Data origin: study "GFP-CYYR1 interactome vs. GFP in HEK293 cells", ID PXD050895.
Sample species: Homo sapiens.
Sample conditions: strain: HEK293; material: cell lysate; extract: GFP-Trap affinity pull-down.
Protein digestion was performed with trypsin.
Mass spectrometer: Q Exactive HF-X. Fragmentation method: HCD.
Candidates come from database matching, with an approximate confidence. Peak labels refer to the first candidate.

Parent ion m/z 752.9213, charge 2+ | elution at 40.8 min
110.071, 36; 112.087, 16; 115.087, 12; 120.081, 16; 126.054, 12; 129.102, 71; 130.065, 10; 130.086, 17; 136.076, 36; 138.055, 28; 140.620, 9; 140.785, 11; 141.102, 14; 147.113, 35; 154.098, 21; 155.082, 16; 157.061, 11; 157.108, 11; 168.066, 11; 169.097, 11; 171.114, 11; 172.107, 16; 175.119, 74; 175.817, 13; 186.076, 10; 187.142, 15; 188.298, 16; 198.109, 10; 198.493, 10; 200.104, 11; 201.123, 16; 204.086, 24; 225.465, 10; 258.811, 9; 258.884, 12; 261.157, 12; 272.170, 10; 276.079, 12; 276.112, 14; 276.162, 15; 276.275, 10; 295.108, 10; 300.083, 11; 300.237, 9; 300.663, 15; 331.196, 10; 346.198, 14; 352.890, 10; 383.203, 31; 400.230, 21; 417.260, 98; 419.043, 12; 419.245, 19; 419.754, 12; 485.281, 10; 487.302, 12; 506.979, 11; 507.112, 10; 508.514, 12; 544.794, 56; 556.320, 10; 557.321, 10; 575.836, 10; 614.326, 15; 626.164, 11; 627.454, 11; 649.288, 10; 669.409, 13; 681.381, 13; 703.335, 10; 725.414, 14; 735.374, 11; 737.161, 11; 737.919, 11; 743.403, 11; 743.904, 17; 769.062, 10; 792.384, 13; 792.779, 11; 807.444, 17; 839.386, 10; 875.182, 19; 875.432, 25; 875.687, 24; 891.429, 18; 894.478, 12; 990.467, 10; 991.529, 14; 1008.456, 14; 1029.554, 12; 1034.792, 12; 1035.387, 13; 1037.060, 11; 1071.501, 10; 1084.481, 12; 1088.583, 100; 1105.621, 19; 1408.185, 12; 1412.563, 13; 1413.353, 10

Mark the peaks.
175.12  y1+ +R
400.23  y4+ +PGA
807.44  y9+
894.48  y10+ +S
991.53  y11+ +P
1088.58  y12+ +P
544.79  y12++
261.16  b2+ +LF
417.26  b3+ +R
1105.62  b11+
157.11  y1-H2O+
383.20  y4-NH3+
614.33  y13-NH3++
112.09  immonium R-NH3
120.08  immonium F

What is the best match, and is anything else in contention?
LFRPPSPAPAAPGAR
Est. probability: 99%

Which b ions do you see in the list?
b2, b3 and b11.

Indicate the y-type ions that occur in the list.
y1, y4, y9, y10, y11 and y12.

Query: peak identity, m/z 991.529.
The ion y11+ gives the peak at m/z 991.529; it corresponds to the last 11 residues (PSPAPAAPGAR), charge 1+.

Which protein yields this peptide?
Threonylcarbamoyl-AMP synthase (YRDC, Q86U90), residues 32 to 46.